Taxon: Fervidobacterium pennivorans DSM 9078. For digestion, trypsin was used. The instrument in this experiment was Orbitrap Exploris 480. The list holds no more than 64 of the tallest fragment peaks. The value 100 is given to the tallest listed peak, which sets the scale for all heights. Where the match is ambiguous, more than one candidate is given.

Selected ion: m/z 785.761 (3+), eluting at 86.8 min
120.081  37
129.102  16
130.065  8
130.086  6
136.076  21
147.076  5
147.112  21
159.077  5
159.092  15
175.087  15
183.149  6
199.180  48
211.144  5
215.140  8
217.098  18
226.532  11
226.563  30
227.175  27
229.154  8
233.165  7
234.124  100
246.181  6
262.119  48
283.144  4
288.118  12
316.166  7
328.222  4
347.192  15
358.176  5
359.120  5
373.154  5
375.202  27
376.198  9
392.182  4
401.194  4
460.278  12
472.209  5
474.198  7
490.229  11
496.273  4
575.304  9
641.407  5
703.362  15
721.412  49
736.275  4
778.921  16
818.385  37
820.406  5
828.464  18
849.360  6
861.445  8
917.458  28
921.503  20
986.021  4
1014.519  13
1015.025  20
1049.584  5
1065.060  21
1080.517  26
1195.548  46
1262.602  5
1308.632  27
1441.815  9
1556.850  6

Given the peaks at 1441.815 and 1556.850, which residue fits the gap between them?
Measured gap 115.035 versus residue mass 115.027: a match to aspartate (D).

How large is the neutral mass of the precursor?
2354.261 Da, obtained as 3 × (m/z − 1.00728).

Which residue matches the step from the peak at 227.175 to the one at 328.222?
For a gap of 101.047, the match is threonine (T), with residue mass 101.048.

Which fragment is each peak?
120.08 [Imm-F]; 129.10 [y1-18]; 130.09 [y1-17]; 147.11 [y1]; 159.09 [Imm-W]; 199.18 [a2]; 227.18 [b2]; 229.15 [y2-17]; 246.18 [y2]; 288.12 [internal-TGE]; 328.22 [b3]; 373.15 [internal-GEW]; 474.20 [internal-TGEW]; 496.27 [b5-18]; 721.41 [y12(2+)]; 778.92 [y13(2+)]; 828.46 [y14(2+)]; 861.45 [y7]; 921.50 [y15(2+)]; 986.02 [y16(2+)]; 1014.52 [y17(2+)]; 1015.03 [y17(2+) M+1]; 1065.06 [y18(2+)]; 1441.82 [y12]; 1556.85 [y13]

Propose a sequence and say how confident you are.
LLTGEWVDPITRLPNQEFVK
Estimated confidence: 99%
Another precursor seems to contribute: NFLDYVDQDIAEK, 2+, precursor 785.38. Ions: 262.12 [b2]; 347.19 [y3]; 375.20 [b3]; 460.28 [y4]; 490.23 [b4]; 575.30 [y5]; 703.36 [y6]; 818.39 [y7]; 917.46 [y8]; 1080.52 [y9]; 1195.55 [y10]; 1308.63 [y11]